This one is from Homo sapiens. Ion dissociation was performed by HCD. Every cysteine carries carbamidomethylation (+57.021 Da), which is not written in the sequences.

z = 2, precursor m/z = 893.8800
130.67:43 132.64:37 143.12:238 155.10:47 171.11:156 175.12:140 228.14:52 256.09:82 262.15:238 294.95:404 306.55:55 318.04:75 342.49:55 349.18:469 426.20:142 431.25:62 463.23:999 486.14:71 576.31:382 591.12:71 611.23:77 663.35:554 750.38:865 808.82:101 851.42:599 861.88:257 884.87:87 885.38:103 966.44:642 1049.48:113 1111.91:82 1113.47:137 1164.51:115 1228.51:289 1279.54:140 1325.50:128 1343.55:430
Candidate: GLGSEDDM[+15.9949]DTSSLNSSR (0.99)
Molecular formula: C67H111N21O34S | Precursor error: +7.4 ppm | Share of listed intensity explained: 84% | Backbone bonds with an ion: 14 of 16 | Species: Homo sapiens | Order taken from the database: G1-L2, S4-E5
Explained peaks: y1 +R at 175.12; y2 +S at 262.15; y3 +S at 349.18; y4 +N at 463.23; y5 +L at 576.31; y6 +S at 663.35; y7 +S at 750.38; y8 +T at 851.42; y9 +D at 966.44; y10 +M[+15.9949] at 1113.47; y11 +D at 1228.51; y12 +D at 1343.55; y15++ +GSE at 808.82; b2 +GL at 171.11; b3 +G at 228.14; y10-CH4SO at 1049.48; y11-CH4SO at 1164.51; y12-CH4SO at 1279.54; b5-H2O at 426.20; a2 at 143.12; precursor-CH4SO++ at 861.88; precursor-H2O++ at 884.87